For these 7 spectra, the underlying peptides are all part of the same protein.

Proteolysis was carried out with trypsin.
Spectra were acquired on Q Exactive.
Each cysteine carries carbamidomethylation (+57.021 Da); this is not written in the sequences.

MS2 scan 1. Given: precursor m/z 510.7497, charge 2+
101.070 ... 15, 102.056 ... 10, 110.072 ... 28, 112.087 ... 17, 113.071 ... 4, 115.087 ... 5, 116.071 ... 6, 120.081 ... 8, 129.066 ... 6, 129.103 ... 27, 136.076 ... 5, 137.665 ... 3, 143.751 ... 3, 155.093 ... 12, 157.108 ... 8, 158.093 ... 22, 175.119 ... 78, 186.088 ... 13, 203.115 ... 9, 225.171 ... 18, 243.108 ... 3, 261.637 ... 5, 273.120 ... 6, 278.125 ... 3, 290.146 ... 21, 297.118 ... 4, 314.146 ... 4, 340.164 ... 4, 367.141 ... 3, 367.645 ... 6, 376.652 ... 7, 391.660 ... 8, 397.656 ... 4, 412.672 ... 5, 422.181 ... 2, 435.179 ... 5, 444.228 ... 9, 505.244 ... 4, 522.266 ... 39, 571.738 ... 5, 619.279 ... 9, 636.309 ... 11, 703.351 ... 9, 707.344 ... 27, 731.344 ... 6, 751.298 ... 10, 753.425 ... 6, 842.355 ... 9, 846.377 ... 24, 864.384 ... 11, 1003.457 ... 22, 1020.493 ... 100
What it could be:
1. RLGMSGEDR [0.99]
Assigned peaks:
imm(E) 102.056
imm(R-NH3) 112.087
y1-H2O 157.108
y1-NH3 158.093
y1 175.119
y2-NH3 273.120
y2 290.146
y7-NH3^2 367.645
a7 703.351
b7 731.344
y7 751.298
b8 846.377
y8 864.384
p 1020.493

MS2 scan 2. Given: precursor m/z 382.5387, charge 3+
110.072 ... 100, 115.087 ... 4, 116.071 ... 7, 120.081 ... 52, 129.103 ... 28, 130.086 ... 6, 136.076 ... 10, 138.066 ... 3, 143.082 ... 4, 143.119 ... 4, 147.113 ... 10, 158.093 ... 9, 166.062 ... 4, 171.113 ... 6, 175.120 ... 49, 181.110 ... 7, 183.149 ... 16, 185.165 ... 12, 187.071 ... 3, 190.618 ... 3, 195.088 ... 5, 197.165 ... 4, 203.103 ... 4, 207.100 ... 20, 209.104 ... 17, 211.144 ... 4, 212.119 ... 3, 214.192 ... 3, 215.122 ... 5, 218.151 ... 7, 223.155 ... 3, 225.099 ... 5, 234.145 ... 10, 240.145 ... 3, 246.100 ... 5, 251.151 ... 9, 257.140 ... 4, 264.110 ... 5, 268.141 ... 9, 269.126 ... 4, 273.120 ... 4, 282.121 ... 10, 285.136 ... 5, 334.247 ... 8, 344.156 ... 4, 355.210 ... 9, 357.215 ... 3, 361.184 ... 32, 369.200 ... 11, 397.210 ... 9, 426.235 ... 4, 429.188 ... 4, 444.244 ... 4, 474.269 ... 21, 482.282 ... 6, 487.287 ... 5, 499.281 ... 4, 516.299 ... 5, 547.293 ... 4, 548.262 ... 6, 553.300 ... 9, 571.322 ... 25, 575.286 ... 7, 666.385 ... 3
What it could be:
1. KIDSMPIADR [0.99]
Assigned peaks:
y1-NH3 158.093
y1 175.120
a2 214.192
y2-NH3 273.120
y3-NH3 344.156
b3 357.215
y3 361.184
internal PIAD 397.210
b4-H2O 426.235
b4 444.244
y4 474.269
a5 547.293
y5 571.322
b5 575.286

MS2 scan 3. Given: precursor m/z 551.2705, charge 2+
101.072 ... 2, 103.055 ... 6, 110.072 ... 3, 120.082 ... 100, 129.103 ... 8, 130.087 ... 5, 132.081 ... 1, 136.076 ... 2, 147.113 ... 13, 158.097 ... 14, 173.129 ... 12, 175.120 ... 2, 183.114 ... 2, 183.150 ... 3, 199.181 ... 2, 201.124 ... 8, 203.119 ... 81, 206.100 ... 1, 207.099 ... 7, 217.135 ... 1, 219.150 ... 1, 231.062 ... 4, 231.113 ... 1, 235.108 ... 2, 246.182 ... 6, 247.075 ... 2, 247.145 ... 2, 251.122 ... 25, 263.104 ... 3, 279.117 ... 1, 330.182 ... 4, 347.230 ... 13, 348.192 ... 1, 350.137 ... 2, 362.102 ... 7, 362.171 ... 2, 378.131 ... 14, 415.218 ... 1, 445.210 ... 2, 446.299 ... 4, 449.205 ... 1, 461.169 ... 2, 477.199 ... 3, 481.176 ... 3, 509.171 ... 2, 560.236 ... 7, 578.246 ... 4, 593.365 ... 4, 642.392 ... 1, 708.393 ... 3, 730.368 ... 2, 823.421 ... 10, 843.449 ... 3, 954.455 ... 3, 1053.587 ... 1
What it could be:
1. FMDDFVTVK [0.99]
Assigned peaks:
imm(F) 120.082
y1-H2O 129.103
y1-NH3 130.087
y1 147.113
internal VT-CO 173.129
internal VT-H2O 183.114
internal VT 201.124
internal FV-CO 219.150
internal DD 231.062
internal DF-CO 235.108
y2 246.182
internal MD 247.075
internal FV 247.145
a2 251.122
internal DF 263.104
b2 279.117
internal FVT-H2O 330.182
y3 347.230
internal FVT 348.192
internal MDD 362.102
internal DFV 362.171
internal DDF 378.131
y4 446.299
internal DDFV 477.199
a4 481.176
b4 509.171
y5 593.365
y6 708.393
y7 823.421
y8 954.455

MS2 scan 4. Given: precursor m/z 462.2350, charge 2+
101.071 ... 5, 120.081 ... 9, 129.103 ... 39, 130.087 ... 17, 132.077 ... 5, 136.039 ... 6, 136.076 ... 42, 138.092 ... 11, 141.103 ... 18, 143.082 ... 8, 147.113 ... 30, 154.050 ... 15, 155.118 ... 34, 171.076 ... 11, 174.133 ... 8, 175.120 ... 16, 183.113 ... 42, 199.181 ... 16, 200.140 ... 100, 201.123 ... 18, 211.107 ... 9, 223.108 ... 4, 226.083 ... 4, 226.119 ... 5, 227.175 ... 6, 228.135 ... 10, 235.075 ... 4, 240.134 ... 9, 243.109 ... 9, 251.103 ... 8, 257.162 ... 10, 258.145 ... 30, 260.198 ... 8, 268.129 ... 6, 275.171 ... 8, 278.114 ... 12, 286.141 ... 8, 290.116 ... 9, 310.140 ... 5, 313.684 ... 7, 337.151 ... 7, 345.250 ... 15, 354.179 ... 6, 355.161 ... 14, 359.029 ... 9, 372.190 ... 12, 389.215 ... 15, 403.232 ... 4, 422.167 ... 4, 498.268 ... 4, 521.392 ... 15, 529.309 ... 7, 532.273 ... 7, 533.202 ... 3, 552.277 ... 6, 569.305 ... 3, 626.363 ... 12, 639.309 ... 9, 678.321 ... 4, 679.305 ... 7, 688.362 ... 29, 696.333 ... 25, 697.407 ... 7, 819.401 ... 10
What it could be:
1. NLGSYNQK [0.99]
Assigned peaks:
imm(Q) 101.071
y1-H2O 129.103
y1-NH3 130.087
imm(Y) 136.076
y1 147.113
a2 200.140
b2-NH3 211.107
internal SY-CO 223.108
b2 228.135
internal NQ 243.109
internal SY 251.103
a3 257.162
y2-NH3 258.145
b3-NH3 268.129
y2 275.171
internal YN 278.114
b4-H2O 354.179
b4-NH3 355.161
b4 372.190
y3 389.215
internal GSYN 422.167
y4 552.277
y5 639.309
y6-H2O 678.321
y6-NH3 679.305
y6 696.333

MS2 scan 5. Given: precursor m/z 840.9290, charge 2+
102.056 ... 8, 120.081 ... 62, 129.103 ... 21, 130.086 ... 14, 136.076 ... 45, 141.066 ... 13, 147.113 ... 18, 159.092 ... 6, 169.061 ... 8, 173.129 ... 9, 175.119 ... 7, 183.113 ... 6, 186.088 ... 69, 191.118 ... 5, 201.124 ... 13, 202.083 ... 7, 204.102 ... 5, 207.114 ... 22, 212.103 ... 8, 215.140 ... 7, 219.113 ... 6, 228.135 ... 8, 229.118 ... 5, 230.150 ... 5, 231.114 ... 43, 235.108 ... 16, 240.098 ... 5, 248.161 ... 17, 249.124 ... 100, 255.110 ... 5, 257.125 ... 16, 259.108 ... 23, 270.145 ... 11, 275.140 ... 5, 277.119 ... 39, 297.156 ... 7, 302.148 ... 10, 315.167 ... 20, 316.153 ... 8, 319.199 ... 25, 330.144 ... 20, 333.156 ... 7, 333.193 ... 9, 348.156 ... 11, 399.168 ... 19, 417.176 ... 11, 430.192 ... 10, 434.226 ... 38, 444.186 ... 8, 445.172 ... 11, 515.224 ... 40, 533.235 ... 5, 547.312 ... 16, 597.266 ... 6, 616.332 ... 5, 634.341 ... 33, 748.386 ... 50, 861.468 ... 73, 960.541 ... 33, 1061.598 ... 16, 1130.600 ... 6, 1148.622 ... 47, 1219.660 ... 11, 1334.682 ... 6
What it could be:
1. EFANASTVLNSLDATK [0.99]
Assigned peaks:
a1 102.056
imm(F) 120.081
y1-H2O 129.103
y1-NH3 130.086
y1 147.113
internal TV-CO 173.129
internal TV-H2O 183.113
internal AN 186.088
internal FA-CO 191.118
internal TV 201.124
internal NS 202.083
internal FA 219.113
internal LN 228.135
internal LD 229.118
y2-H2O 230.150
y2 248.161
a2 249.124
internal ANA 257.125
b2-H2O 259.108
b2 277.119
internal LNS-H2O 297.156
internal LNS 315.167
internal SLD 316.153
y3 319.199
b3-H2O 330.144
internal FAN 333.156
b3 348.156
internal NSLD 430.192
y4 434.226
b4-H2O 444.186
b4-NH3 445.172
b5-H2O 515.224
b5 533.235
y5 547.312
y6-H2O 616.332
y6 634.341
y7 748.386
y8 861.468
y9 960.541
y10 1061.598
y11-H2O 1130.600
y11 1148.622
y12 1219.660

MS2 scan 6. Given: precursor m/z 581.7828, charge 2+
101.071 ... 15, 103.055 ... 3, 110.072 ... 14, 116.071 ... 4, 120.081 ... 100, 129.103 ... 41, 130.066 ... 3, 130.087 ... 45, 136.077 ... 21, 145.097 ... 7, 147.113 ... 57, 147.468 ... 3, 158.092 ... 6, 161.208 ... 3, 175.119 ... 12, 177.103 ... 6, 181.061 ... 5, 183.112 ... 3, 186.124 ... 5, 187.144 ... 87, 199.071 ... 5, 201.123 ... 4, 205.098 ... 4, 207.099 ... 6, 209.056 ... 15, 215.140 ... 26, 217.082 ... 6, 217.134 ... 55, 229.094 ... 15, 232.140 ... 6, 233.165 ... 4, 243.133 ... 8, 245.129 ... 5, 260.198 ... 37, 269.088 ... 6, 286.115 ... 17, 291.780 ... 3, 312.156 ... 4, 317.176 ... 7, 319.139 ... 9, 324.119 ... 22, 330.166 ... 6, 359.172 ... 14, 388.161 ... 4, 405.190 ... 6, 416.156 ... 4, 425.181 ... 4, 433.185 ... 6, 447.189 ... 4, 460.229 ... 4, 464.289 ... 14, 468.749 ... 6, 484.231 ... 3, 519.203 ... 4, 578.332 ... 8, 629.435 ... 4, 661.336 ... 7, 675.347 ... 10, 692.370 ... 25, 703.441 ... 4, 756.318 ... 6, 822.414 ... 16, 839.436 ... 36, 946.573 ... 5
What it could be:
1. [Gln->pyro-Glu]-QDPFNNGFLK [0.99]
Assigned peaks:
imm(Q) 101.071
imm(F) 120.081
y1-H2O 129.103
y1-NH3 130.087
y1 147.113
internal GF-CO 177.103
a2 199.071
internal GF 205.098
b2-H2O 209.056
internal PF-CO 217.134
internal NN 229.094
internal PF 245.129
y2 260.198
internal NNG 286.115
internal NGF 319.139
b3 324.119
internal PFN 359.172
internal FNNG 433.185
y8-NH3^2 460.229
y4 464.289
y8^2 468.749
y5 578.332
y6-NH3 675.347
y6 692.370
y7-NH3 822.414
y7 839.436

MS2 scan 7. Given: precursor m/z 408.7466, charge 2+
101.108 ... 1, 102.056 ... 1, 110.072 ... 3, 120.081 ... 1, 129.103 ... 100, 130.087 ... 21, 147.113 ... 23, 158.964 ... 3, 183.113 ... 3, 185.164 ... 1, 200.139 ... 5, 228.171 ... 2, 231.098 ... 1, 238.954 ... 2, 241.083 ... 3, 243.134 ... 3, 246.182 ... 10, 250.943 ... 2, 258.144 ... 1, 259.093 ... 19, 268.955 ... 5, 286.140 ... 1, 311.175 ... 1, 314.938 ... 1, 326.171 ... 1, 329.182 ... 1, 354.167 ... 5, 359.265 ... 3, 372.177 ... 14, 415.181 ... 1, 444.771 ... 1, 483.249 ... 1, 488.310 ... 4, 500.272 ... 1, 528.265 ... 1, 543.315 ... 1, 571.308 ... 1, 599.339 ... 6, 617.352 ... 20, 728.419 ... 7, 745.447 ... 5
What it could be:
1. AKEELVK [0.99]
Assigned peaks:
imm(K) 101.108
imm(E) 102.056
y1-H2O 129.103
y1-NH3 130.087
y1 147.113
b2-NH3 183.113
b2 200.139
y2-H2O 228.171
y2 246.182
b3-H2O 311.175
b3 329.182
internal EEL-H2O 354.167
y3 359.265
internal EEL 372.177
y4 488.310
internal KEEL 500.272
a5 543.315
b5 571.308
y5-H2O 599.339
y5 617.352
y6-NH3 728.419
y6 745.447

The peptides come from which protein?
Lipoprotein (HMPREF9195_00249, A0AA87NRG9, Treponema medium).

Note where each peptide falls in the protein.
KIDSMPIADR (296-305), EFANASTVLNSLDATK (422-437), RLGMSGEDR (448-456), NLGSYNQK (513-520), QDPFNNGFLK (521-530), AKEELVK (568-574), FMDDFVTVK (675-683).

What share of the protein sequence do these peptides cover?
Of the 711 residues in the protein, the peptides cover 69, or 10%.